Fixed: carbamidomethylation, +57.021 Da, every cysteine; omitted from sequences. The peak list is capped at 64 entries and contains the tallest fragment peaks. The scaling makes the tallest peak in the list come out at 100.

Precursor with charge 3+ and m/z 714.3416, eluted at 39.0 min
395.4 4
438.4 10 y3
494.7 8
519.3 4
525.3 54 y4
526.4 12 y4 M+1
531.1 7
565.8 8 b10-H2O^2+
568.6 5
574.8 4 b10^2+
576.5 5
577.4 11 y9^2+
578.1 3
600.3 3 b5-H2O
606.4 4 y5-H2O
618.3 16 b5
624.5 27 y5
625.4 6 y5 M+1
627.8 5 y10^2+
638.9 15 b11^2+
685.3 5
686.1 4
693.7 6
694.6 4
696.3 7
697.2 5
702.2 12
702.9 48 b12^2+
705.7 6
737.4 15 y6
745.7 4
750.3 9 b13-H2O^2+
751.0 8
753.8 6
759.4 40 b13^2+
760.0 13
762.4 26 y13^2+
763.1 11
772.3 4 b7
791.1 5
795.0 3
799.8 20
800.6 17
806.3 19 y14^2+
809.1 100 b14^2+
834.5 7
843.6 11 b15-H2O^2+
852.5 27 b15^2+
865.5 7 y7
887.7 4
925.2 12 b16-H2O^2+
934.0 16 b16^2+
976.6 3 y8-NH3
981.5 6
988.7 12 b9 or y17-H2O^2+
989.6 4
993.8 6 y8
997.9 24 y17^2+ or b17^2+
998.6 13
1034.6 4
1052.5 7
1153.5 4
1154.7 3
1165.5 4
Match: FHFVSPGN(deam)TCQQIVSYQK
Confidence: 98%
Monoisotopic mass: 2140.0048 Da | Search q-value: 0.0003 | Measured neutral mass: 2140.003 Da | Order not fixed by the main ion series: F1-V4, P6-G7, Q17-K18

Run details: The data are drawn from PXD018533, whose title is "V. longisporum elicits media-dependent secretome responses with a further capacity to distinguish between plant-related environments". The sample analysed here came from Verticillium longisporum. Experimental condition: strain: Vl43; material: culture supernatant (exoproteome); medium: simulated xylem medium; time: 4 days in test medium after 4 days pre-culture. Cleaved with trypsin. The mass spectrometer used was LTQ Orbitrap Velos, with CID as the fragmentation method. Fragments were measured at unit resolution, so match them within 0.5 m/z.